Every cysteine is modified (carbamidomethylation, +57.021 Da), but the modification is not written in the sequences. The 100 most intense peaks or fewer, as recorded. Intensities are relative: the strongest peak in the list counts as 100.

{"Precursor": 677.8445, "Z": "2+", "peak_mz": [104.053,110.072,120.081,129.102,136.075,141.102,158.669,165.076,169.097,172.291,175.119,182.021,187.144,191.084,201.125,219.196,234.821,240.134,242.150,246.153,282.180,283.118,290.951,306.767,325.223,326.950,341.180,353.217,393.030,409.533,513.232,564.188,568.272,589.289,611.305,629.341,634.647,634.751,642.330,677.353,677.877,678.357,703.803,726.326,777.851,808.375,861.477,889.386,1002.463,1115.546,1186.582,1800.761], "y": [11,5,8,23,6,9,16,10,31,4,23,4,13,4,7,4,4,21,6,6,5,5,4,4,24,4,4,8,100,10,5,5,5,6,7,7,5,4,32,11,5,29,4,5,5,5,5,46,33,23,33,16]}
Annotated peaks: 175.12 [y1], 611.31 [y4], 726.33 [y5], 889.39 [y6], 1002.46 [y7], 1115.55 [y8], 1186.58 [y9], 642.33 [y10(2+)], 169.10 [b2], 240.13 [b3], 353.22 [b4], 141.10 [a2], 325.22 [a4], 282.18 [internal-PAI], 136.08 [imm Y]
Likeliest peptide: APAIIYDCYLR
Estimated probability: 0.99
Modifications: only the fixed ones; Elemental formula: C62H95N15O17S; Mass error: -0.5 ppm; Organism: Homo sapiens; Precursor neutral mass: 1353.674 Da

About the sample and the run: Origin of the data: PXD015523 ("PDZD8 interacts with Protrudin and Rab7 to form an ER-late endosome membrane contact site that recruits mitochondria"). Sample from Homo sapiens. Sample conditions: strain: HCT116; material: cells; treatment: DSP crosslinking; extract: immunoprecipitation, on-bead tryptic digest. The proteins were cleaved with trypsin. Acquired on Q Exactive Plus. Fragment m/z values are singly charged equivalents where a charge could be assigned, and as recorded otherwise.